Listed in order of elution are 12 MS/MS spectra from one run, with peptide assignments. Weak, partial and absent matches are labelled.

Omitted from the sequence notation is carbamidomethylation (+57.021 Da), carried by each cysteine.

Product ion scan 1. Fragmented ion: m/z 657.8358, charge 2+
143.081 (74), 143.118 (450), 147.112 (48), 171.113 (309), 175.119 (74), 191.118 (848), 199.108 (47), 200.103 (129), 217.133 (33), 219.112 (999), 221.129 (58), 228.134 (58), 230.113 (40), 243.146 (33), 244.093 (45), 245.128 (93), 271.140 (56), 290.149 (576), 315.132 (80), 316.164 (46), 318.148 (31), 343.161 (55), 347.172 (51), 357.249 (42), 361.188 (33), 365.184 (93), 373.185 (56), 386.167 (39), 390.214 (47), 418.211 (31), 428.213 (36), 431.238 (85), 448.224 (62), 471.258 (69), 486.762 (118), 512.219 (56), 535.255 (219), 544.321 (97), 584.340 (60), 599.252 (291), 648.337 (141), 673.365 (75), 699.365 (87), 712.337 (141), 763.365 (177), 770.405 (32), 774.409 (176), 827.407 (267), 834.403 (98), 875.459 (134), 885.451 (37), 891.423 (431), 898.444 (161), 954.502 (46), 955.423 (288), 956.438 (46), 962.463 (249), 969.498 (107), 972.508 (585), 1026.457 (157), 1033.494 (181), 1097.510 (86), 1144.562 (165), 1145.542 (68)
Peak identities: y1 (175.119); y4 (431.238); y5 (544.321); y6 (673.365); y7 (774.409); y8 (875.459); y9 (972.508); y9(2+) (486.762); y11 (1144.562); b2 (171.113); b3 (228.134); b4 (343.161); y9-18 (954.502); a2 (143.118); int. ELGQ (428.213)
Top hit: AVGDPTTELGQAR - 99%
Bond coverage: 9 of 12
Apparently also in the isolation window: AFAAGADISM(ox)M(ox)AK (2+), giving y1 (147.112); b2 (219.112); b3 (290.149); b4 (361.188); y3 (365.184); b5 (418.211); y4 (512.219); y5 (599.252); y6 (712.337); y9 (955.423); y10 (1026.457)

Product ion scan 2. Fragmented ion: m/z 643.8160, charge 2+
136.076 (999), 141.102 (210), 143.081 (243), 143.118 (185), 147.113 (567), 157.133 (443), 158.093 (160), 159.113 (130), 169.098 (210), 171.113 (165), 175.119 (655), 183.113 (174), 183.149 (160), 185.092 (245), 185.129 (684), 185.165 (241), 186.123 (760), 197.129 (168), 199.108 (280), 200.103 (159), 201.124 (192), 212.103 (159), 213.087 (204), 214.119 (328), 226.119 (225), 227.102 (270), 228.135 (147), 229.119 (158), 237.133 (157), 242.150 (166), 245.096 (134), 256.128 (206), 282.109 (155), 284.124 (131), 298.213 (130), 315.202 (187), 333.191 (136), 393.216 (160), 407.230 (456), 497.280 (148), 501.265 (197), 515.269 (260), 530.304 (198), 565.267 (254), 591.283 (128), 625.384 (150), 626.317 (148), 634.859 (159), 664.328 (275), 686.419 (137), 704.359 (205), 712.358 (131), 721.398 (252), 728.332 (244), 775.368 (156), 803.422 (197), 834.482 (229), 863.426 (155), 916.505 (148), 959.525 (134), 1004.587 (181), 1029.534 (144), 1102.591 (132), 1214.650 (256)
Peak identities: y1 (147.113); y2 (333.191); y4 (591.283); y5 (704.359); y6 (803.422); y8 (1029.534); y8(2+) (515.269); b2 (143.081); y6-18(2+) (393.216); b6-18 (565.267)
Top hit: AADPEVIEEWK - 99%
Bond coverage: 7 of 10

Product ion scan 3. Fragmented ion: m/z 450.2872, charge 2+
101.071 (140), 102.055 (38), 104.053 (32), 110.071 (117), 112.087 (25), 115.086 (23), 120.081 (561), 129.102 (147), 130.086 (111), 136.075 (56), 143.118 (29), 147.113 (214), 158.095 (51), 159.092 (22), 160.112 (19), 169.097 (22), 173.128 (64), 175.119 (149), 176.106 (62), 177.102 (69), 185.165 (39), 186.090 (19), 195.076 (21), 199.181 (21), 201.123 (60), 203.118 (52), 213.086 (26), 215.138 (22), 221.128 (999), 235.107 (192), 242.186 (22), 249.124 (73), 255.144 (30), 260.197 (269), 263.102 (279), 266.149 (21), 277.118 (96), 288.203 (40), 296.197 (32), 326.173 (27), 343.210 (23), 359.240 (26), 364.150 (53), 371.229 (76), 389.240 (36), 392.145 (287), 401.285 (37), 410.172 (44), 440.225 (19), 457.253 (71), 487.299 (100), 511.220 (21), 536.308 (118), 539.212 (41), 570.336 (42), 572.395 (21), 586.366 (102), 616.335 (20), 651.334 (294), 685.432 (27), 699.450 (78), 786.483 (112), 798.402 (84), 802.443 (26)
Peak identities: y1 (175.119); y2 (288.203); y3 (359.240); y4 (487.299); y5 (586.366); y6 (699.450); y7 (786.483); b2 (201.123); y1-17 (158.095); b3-18 (296.197); a2 (173.128); Imm-Q (101.071); Imm-R-17 (112.087)
Top hit: LSLVQALR - 90%
Bond coverage: 7 of 7
Apparently also in the isolation window: TFDFEIK (2+), giving y1 (147.113); b2 (249.124); y2 (260.197); b3 (364.150); y3 (389.240); b4 (511.220); y4 (536.308); y5 (651.334); y6 (798.402)

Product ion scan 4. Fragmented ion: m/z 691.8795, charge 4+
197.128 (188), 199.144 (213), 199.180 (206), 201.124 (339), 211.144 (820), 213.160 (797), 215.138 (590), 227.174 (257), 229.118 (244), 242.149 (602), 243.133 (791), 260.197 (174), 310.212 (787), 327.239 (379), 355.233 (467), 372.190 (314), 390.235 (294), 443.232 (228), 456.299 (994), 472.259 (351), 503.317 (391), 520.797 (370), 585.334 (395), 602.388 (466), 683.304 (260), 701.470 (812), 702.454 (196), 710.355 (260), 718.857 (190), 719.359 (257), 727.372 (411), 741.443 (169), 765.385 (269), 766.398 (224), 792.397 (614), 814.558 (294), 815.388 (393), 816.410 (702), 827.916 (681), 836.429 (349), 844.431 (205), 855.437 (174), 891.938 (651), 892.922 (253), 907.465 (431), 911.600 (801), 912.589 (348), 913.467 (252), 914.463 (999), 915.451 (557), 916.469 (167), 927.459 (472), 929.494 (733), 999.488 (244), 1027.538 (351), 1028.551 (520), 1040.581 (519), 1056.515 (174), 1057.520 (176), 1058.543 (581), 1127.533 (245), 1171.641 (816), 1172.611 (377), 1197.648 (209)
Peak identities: y4 (390.235); y5 (503.317); y6 (602.388); y9 (911.600); y9(2+) (456.299); b3 (372.190); b6 (727.372); b12(2+) (718.857); b13(2+) (792.397); b14(2+) (827.916); b16(2+) (891.938); b17(2+) (927.459); y2-17 (201.124); b6-17 (710.355); int. PLV (310.212); b12(2+)+i (719.359)
Top hit: KQDNLQPPTREEFAAGAPLVVLTAAK - 90%
Bond coverage: 10 of 25

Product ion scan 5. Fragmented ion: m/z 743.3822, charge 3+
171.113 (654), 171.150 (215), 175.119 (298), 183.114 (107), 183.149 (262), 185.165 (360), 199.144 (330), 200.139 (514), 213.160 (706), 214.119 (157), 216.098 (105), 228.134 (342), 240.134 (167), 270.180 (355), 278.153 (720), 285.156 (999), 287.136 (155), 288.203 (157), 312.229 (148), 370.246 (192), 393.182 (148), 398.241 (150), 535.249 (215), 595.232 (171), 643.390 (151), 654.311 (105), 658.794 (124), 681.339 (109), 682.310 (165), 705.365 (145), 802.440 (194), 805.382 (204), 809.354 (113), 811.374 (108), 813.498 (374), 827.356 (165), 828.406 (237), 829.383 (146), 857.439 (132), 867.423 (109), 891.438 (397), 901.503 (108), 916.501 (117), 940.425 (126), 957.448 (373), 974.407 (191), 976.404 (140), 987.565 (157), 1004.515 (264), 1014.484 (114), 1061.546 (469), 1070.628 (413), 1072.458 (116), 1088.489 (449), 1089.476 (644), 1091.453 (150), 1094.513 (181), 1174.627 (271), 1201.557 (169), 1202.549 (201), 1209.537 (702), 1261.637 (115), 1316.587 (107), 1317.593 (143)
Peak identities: y1 (175.119); y2 (288.203); y6 (643.390); y8 (813.498); b2 (214.119); b11 (1202.549); b12 (1316.587); y3-17 (370.246); b12+i (1317.593)
Top hit: VNPIDFENSEGNVGLANAVLR - 90%
Bond coverage: 7 of 20

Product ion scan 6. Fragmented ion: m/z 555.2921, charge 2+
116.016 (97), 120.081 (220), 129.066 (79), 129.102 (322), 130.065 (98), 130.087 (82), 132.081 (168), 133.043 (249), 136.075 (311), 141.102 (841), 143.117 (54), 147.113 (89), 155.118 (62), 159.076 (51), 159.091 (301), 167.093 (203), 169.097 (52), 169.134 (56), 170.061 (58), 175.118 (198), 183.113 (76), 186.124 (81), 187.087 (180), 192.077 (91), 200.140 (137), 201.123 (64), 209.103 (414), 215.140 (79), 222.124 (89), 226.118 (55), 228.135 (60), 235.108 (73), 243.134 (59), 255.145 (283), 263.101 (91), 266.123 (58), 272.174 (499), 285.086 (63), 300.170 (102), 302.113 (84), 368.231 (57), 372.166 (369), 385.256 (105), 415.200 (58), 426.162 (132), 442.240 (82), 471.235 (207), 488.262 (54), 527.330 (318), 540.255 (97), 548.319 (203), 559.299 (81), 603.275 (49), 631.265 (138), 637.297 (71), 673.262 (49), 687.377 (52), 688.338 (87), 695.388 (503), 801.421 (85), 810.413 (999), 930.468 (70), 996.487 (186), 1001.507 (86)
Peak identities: y1 (175.118); y2 (272.174); y3 (385.256); y4 (548.319); y5 (695.388); y6 (810.413); y7 (996.487); b2 (300.170); b3 (415.200); y2-17 (255.145); y3-17 (368.231); Imm-F (120.081); Imm-Y (136.075); Imm-W (159.091)
Top hit: LWDFYLPR - 99%
Bond coverage: 7 of 7

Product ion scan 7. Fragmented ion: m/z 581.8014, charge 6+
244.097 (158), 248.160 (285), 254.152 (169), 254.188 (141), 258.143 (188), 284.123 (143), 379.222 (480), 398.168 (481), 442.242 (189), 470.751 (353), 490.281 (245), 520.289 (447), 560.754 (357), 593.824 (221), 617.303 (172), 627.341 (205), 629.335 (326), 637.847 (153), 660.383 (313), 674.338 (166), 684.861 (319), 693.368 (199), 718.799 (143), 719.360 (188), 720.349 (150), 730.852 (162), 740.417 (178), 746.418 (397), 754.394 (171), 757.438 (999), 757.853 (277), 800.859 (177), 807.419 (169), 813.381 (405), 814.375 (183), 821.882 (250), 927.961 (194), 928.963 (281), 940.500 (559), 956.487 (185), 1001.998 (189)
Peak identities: y6 (746.418); y7(2+) (442.242); y8 (940.500); y8(2+) (470.751); y9(2+) (520.289); y10(2+) (593.824); y11(2+) (629.335); y12(2+) (693.368); b17(2+) (927.961); y12-17(2+) (684.861); y14-18(2+) (807.419); int. PDA (284.123); int. PAND (398.168)
Top hit: LVQFDHPDALLAHPANDFVQAFVGHDNTLKR - 90%
Bond coverage: 8 of 30

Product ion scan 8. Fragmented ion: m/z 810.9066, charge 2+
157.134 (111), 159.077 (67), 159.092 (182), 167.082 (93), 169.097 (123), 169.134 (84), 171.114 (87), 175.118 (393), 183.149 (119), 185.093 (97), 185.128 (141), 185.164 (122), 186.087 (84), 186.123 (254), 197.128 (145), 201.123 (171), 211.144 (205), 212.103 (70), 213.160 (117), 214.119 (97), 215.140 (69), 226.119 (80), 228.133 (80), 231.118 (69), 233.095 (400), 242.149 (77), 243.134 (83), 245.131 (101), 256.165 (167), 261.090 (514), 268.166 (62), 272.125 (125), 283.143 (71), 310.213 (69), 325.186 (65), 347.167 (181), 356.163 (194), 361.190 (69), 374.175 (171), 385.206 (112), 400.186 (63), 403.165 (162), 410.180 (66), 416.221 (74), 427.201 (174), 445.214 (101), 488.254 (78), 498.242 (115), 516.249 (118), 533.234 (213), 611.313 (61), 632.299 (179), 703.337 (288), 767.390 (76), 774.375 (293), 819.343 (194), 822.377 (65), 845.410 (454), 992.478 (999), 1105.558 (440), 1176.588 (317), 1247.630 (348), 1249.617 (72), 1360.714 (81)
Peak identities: y1 (175.118); y3 (347.167); y5 (533.234); y6 (632.299); y7 (703.337); y8 (774.375); y9 (845.410); y10 (992.478); y11 (1105.558); y12 (1176.588); y13 (1247.630); y14 (1360.714); b2 (261.090); b3 (374.175); b4 (445.214); b5 (516.249); b3-18 (356.163); b4-18 (427.201); b5-18 (498.242); b6-18 (611.313); a2 (233.095); a5 (488.254); int. IA-28 (157.134); int. AV (171.114); int. IA (185.128); int. AAA (214.119); int. AVG (228.133); int. AAV (242.149); int. MI (245.131); int. IAA (256.165)
Top hit: EMIAAIFAAAVGEGDR - 99%
Bond coverage: 12 of 15

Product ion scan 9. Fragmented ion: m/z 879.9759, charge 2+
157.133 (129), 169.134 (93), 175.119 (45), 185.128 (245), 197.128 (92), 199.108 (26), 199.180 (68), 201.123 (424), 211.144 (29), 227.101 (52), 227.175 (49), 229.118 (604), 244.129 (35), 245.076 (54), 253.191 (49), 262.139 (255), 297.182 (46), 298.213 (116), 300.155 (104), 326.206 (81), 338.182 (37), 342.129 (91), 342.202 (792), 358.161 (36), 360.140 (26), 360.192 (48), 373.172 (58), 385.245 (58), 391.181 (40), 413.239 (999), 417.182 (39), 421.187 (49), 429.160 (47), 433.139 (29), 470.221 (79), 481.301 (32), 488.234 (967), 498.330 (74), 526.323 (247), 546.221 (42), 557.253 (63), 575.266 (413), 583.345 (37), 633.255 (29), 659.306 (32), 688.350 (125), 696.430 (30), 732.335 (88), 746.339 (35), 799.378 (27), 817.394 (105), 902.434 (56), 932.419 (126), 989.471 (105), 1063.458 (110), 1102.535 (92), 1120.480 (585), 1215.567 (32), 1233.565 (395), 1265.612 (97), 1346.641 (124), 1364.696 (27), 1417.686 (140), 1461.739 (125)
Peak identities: y1 (175.119); y3 (421.187); y6 (732.335); y8 (902.434); y9 (989.471); y11 (1265.612); y12 (1364.696); y13 (1461.739); b2 (185.128); b3 (298.213); a2 (157.133)
Top hit: AIIPVYLSGLPVDMDR - 90%
Bond coverage: 9 of 15
Apparently also in the isolation window: DIIAILGMDELSPEDK (2+), giving b2 (229.118); y2 (262.139); b3 (342.202); y3 (391.181); b4 (413.239); y4 (488.234); b5 (526.323); y5 (575.266); y6 (688.350); b7 (696.430); y7 (817.394); y8 (932.419); y9 (1063.458); y10 (1120.480); y11 (1233.565); y12 (1346.641); y13 (1417.686)

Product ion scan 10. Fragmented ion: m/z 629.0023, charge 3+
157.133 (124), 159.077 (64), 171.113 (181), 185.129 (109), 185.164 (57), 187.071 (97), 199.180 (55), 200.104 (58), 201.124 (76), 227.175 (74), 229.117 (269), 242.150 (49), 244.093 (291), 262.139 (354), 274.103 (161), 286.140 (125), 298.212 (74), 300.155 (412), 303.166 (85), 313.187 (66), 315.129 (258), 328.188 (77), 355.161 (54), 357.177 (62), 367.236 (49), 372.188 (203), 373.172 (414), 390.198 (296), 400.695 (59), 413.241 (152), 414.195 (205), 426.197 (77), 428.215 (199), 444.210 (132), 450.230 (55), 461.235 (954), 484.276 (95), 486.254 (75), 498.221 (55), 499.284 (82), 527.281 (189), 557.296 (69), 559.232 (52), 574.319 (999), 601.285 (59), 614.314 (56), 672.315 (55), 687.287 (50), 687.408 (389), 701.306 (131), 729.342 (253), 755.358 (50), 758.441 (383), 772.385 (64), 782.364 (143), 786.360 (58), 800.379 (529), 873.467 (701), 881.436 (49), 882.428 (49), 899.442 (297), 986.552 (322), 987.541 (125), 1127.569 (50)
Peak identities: y2 (262.139); y3 (390.198); y4 (461.235); y5 (574.319); y6 (687.408); y7 (758.441); y8 (873.467); y9 (986.552); b2 (171.113); b3 (286.140); b4 (414.195); b5 (527.281); b6 (614.314); b7 (729.342); b8 (800.379); b9 (899.442); y3-18 (372.188); y3-17 (373.172); y4-17 (444.210); y5-17 (557.296); b8-18 (782.364); b9-18 (881.436); b9-17 (882.428); a5 (499.284); a8 (772.385); int. AI-28 (157.133); int. AD-28 (159.077); int. AI (185.129); int. AD (187.071); int. IL-28 (199.180); int. AQ (200.104); int. IS (201.124); int. IL (227.175); int. LD (229.117); int. QI (242.150); int. DQ (244.093); int. SDA (274.103); int. AIL (298.212); int. LDA (300.155); int. LAQ (313.187); int. ADQ (315.129); int. VLD (328.188); int. DQI (357.177); int. LDAI (413.241); int. ADQI (428.215)
Top hit: VADQISDAVLDAILAQDK - 99%
Bond coverage: 15 of 17

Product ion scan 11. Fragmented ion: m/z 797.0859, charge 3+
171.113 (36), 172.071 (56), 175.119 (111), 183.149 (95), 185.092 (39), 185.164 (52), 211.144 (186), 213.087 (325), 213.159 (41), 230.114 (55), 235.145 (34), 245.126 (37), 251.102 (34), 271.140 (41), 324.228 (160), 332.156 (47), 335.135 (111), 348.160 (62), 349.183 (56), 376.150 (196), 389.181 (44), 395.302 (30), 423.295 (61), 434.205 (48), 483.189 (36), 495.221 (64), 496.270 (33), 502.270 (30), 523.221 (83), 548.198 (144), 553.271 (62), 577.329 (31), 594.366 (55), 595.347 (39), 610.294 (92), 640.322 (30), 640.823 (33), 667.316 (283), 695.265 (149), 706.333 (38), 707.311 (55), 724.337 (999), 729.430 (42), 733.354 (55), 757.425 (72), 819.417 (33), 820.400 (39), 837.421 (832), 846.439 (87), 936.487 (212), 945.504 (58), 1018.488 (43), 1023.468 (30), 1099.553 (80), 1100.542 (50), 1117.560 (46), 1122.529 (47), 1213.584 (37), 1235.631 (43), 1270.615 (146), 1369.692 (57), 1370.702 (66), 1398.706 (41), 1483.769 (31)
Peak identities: y1 (175.119); y8 (1023.468); y9 (1122.529); y10 (1235.631); y11 (1398.706); y5-17(2+) (332.156); y9-17(2+) (553.271); b15-18(2+) (846.439); b19-17(2+) (1099.553)
Top hit: LKGIEELAHYIVDEVQDVYR - 90%
Bond coverage: 5 of 19

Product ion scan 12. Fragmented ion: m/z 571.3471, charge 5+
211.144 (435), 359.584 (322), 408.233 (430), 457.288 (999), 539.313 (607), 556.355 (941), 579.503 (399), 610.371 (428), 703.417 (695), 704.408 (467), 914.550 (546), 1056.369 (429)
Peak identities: y4 (457.288); y5 (556.355); y6 (703.417); b2 (211.144)
Top hit: LPLLPLRDVVVFPHMVIPLFVGRPK - 60%; else another sequence or form - 40%

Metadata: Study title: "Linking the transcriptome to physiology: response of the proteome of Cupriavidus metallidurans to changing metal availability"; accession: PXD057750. The sample was taken from Cupriavidus metallidurans CH34. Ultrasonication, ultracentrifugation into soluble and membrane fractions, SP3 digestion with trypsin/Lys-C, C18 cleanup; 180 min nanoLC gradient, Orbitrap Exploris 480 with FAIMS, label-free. Recorded for this sample: medium: Tris-buffered mineral salt medium with sodium gluconate. Proteolysis: trypsin. Peptides were fragmented with HCD and the spectra were recorded on Orbitrap Exploris 480.